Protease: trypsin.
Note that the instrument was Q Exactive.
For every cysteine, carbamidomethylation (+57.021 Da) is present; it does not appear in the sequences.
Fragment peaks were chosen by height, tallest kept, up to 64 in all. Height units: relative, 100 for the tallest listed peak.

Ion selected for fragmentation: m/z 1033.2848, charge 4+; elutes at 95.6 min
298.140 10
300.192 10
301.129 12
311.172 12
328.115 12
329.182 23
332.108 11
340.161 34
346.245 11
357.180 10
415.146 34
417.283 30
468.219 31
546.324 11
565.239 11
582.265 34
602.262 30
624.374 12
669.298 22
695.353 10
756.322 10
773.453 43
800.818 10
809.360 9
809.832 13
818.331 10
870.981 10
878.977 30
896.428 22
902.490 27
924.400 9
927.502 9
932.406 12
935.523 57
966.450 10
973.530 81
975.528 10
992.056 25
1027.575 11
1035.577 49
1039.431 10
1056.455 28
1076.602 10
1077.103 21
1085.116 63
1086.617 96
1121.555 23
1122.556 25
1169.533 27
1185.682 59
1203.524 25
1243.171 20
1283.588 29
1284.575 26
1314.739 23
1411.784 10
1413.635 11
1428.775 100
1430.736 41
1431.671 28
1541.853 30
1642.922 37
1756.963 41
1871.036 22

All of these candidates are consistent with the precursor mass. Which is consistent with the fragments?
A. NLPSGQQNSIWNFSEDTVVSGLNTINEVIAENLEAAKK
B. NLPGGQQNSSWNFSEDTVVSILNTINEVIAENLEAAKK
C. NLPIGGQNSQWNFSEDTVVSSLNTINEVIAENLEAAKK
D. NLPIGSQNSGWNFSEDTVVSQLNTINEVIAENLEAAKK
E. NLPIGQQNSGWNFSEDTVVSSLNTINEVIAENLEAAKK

Answer: B

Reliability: high
What each peak is:
y13: 1428.775
y10: 1086.617
y9: 973.530
y20 2+: 1085.116
y11: 1185.682
y17 2+: 935.523
y19 2+: 1035.577
y7: 773.453
y16: 1756.963
y15: 1642.922
internal PGGQ: 340.161
internal PGGQQN: 582.265
internal PGGQQ: 468.219
y16 2+: 878.977
y14: 1541.853
y4: 417.283
b12: 1283.588
y8: 902.490
b11: 1169.533
y18 2+: 992.056
internal LNT: 329.182
y12: 1314.739
b9: 896.428
y20-NH3 2+ M+1: 1077.103
internal LNT-H2O: 311.172
internal WN: 301.129
b13-NH3: 1413.635
internal SED: 332.108
y3: 346.245
y5: 546.324
b7: 695.353
internal TVV: 300.192
y20-NH3 2+: 1076.602
internal INE: 357.180